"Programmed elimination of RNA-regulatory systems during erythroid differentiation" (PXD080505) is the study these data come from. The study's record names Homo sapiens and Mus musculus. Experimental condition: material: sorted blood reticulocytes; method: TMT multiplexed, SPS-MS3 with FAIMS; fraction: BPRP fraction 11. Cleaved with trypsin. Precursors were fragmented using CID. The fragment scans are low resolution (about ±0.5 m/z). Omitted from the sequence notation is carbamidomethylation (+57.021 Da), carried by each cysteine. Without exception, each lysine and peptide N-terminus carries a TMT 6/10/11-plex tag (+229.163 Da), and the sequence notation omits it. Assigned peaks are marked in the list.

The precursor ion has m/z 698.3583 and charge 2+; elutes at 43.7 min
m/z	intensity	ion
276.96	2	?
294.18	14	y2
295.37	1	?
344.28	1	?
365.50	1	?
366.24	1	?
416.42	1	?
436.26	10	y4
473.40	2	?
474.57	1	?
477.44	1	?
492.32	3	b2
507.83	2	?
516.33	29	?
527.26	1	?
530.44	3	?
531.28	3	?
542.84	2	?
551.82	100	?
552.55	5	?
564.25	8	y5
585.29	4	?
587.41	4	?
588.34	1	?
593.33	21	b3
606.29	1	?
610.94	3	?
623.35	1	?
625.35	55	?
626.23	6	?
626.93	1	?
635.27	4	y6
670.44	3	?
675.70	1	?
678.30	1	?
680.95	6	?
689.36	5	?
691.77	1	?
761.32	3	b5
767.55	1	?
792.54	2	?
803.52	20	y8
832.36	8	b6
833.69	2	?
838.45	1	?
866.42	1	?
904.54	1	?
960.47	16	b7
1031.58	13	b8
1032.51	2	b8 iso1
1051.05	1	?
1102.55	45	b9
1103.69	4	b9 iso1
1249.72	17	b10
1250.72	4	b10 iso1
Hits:
1. DFTPAAQAAFQ | high, 99%
Modifications: only the fixed ones
Formula: C61[13C]4H95N14[15N]O19
Theoretical neutral mass: 1394.7033 Da
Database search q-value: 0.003
Order not fixed by the main ion series: D1-F2, P4-A5